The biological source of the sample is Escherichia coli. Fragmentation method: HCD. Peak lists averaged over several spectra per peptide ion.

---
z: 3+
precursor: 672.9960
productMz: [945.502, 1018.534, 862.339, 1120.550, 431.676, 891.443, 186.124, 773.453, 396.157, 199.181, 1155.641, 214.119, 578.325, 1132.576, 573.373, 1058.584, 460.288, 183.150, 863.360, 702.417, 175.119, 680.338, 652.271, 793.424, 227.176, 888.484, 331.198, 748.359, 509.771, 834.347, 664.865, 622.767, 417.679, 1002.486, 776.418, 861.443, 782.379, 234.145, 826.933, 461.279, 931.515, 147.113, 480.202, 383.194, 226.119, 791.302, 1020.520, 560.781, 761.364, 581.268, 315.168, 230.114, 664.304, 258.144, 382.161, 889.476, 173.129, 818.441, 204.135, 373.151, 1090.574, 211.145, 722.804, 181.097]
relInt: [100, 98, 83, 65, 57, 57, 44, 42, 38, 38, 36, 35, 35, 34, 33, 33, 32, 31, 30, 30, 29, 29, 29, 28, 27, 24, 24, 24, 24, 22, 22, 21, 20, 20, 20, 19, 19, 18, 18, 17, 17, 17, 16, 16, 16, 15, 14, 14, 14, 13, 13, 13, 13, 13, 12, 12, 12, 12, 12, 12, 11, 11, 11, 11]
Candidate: AGTHDS[+27.9949]HGAPLGDAEIALTR (confidence 0.60); else [+27.9949]-AGTHDSHGAPLGDAEIALTR (confidence 0.20); else AGT[+27.9949]HDSHGAPLGDAEIALTR (confidence 0.15)
Same sequence; the site is what is uncertain.
Organism: Escherichia coli
Explained peaks for the first candidate:
* 175.119 = y1
* 460.288 = y4
* 573.373 = y5
* 702.417 = y6
* 773.453 = y7
* 888.484 = y8
* 945.502 = y9
* 1058.584 = y10
* 1155.641 = y11
* 578.325 = y11++
* 230.114 = b3
* 791.302 = b8
* 396.157 = b8++
* 862.339 = b9
* 431.676 = b9++
* 480.202 = b10++
* 622.767 = b13++
* 722.804 = b15++
* 186.124 = y3-H2O++
* 834.347 = a9
* 183.150 = int PL-CO
* 211.145 = int PL
* 226.119 = int GAP
* 383.194 = int PLGD
* 889.476 = y8 isotope